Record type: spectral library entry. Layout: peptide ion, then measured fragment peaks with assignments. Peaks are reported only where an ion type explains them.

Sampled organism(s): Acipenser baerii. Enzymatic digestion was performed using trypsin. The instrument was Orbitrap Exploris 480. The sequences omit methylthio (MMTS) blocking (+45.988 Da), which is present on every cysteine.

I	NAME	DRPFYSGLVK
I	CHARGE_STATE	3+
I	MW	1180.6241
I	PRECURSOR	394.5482
mass;relative abundance;label
679.320;95;b5
666.384;44;y6
651.325;132;a5
516.256;574;b4
503.318;245;y5
488.261;527;a4
416.286;143;y4
401.233;51;RPF internal
369.189;59;b3
359.265;33;y3
351.176;28;b3-H2O
272.139;138;b2
258.145;196;SGL internal
255.109;173;b2-NH3
246.181;183;y2
147.112;198;y1
145.061;23;SG internal
136.075;1000;imm(Y)
130.084;86;y1-NH3
120.080;136;imm(F)
117.065;17;SG-CO internal
END
Probability: 99%

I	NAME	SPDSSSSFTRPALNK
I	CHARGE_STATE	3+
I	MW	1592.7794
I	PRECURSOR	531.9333
mass;relative abundance;label
1506.746;548;y14
1488.745;183;y14-H2O
1409.704;1000;y13
1391.693;261;y13-H2O
1294.676;773;y12
1276.666;150;y12-H2O
1207.642;454;y11
1120.609;360;y10
1033.570;789;y9
1016.543;207;y9-NH3
946.537;468;y8
799.478;453;y7
782.450;179;y7-NH3
542.332;221;y5
387.152;60;b4
374.241;45;y3
369.141;79;b4-H2O
300.119;381;b3
261.156;437;y2
120.081;189;imm(F)
112.087;58;imm(R-NH3)
END
Probability: 99%

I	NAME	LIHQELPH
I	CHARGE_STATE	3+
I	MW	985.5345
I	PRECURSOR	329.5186
mass;relative abundance;label
873.457;200;y7
856.437;62;y7-NH3
760.375;1000;y6
623.316;218;y5
621.335;122;b5
606.290;281;y5-NH3
508.251;240;IHQE internal
495.252;61;y4
395.169;76;HQE internal
366.214;61;y3
303.155;30;y5-H2O++
266.125;105;HQ internal
235.119;291;y2-H2O
199.181;70;a2
156.076;597;y1
110.071;919;imm(H)
END
Probability: 99%

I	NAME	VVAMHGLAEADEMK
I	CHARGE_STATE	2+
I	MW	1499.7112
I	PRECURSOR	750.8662
mass;relative abundance;label
1401.654;116;y13
1354.609;37;b13
1302.583;444;y12
1231.551;106;y11
1223.574;229;b12
1100.506;1000;y10
1094.536;195;b11
979.499;65;b10
963.446;771;y9
908.474;72;b9
906.430;144;y8
793.340;224;y7
779.424;78;b8
722.305;103;y6
708.388;100;b7
595.302;100;b6
593.260;145;y5
538.280;112;b5
522.224;51;y4
510.290;118;a5
439.215;54;VAMH internal
407.196;56;y3
401.224;27;b4
397.164;23;AMHG internal
389.187;98;y3-H2O
379.208;25;HGLA internal
340.144;61;AMH internal
316.115;22;EAD internal
278.153;227;y2
270.181;392;b3
260.145;20;y2-H2O
245.078;40;DE internal
199.143;273;b2
195.088;51;HG internal
171.149;274;a2
147.113;261;y1
129.101;176;y1-H2O
110.071;307;imm(H)
104.053;131;imm(M)
102.055;64;imm(E)
END
Probability: 99%

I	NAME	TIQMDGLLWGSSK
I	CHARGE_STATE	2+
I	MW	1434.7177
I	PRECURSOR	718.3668
mass;relative abundance;label
1221.596;239;y11
1203.582;396;y11-H2O
1093.536;403;y10
962.493;372;y9
847.469;271;y8
677.361;362;y6
564.277;455;y5
378.197;267;y4
343.198;112;b3
215.139;192;b2
187.144;1000;a2
159.092;116;imm(W)
104.053;60;imm(M)
101.070;394;imm(Q)
END
Probability: 99%